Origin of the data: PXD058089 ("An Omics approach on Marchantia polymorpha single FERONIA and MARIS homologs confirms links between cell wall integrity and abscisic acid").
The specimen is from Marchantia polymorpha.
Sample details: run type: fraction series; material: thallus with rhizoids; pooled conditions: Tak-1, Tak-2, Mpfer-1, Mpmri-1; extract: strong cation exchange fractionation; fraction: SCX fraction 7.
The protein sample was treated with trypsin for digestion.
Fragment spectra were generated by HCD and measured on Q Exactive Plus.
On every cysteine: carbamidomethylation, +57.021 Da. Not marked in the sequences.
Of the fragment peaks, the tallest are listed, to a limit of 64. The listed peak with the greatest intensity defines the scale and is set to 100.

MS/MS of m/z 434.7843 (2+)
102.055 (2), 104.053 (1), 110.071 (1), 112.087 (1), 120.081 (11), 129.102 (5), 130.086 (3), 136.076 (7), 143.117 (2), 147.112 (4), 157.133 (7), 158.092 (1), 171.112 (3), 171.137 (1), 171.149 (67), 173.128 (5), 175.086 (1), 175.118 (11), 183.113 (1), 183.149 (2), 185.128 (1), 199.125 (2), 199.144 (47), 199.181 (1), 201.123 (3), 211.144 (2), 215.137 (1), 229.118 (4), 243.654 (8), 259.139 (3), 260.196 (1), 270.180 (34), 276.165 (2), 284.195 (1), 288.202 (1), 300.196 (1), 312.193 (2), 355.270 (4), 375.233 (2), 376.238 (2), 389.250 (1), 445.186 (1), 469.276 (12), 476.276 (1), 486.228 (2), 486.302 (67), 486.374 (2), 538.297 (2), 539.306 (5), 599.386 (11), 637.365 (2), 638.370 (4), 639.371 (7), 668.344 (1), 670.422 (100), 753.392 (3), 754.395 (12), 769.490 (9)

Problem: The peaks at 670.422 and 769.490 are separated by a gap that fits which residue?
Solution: Measured gap 99.068 versus residue mass 99.068: a match to valine (V).

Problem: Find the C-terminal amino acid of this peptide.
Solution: Arginine, symbol R.

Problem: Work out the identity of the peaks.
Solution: {"y1": 175.12, "y2": 276.17, "y3": 389.25, "y4": 486.30, "y4²⁺": 243.65, "y5": 599.39, "y5²⁺": 300.20, "y6": 670.42, "y7": 769.49, "b2": 199.14, "b3": 270.18, "y1-NH3": 158.09, "y2-NH3": 259.14, "y4-NH3": 469.28, "a2": 171.15, "internal-VA-CO": 143.12, "internal-AI-CO": 157.13, "internal-VA": 171.11, "internal-IP-CO": 183.15, "internal-AI": 185.13, "internal-IP": 211.14, "internal-LT": 215.14, "internal-VAI": 284.20, "internal-PLT": 312.19, "Imm-R-NH3": 112.09}

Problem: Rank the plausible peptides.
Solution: VVAIPLTR [very high]

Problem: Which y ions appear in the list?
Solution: y1, y2, y3, y4, y5, y6 and y7.

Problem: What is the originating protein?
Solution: Lon protease homolog, mitochondrial (AXG93_1200s1460, A0A176WK88), residues 185 to 192; the same sequence is also encoded elsewhere (other genes: 1).

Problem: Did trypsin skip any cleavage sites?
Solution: No missed sites.

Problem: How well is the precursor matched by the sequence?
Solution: Compared with the calculated m/z (434.7844), the error amounts to -0.2 ppm.